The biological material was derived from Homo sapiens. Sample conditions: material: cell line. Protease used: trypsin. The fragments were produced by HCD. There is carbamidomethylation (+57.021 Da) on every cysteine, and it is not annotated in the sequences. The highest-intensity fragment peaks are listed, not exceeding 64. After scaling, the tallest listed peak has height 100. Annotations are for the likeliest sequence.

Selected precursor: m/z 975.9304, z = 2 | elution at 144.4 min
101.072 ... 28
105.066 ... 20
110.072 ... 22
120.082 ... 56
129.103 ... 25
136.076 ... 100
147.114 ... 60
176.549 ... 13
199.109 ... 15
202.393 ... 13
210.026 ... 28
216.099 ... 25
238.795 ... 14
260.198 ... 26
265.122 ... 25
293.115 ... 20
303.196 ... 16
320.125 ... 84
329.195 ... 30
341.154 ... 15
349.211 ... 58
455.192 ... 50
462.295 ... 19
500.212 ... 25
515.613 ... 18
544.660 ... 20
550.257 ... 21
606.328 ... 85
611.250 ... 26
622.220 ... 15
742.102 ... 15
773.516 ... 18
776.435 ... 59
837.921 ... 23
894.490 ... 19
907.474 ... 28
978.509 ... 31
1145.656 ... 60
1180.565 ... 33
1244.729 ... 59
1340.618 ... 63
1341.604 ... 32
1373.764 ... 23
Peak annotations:
101.072  Imm-Q
120.082  Imm-F
129.103  y1-H2O
136.076  Imm-Y
147.114  y1
216.099  int SQ
260.198  y2
320.125  b3
606.328  y5
611.250  b5
776.435  y7
907.474  y8
978.509  y9
1180.565  y11
1340.618  y12
Leading candidate: FGDYQCN[+0.9840]SAMGISQMLK (firm)
Mods: deamidation on N7
Elemental formula: C82H127N21O28S3
Matched intensity: 51%
Protein: Arginine--tRNA ligase, cytoplasmic (RARS1, P54136)
Location: 110-126
Neutral mass: 1949.846 Da
Residues the ladder does not order: F1-D3, Y4-Q5, N7-S8, G11-I12, S13-M15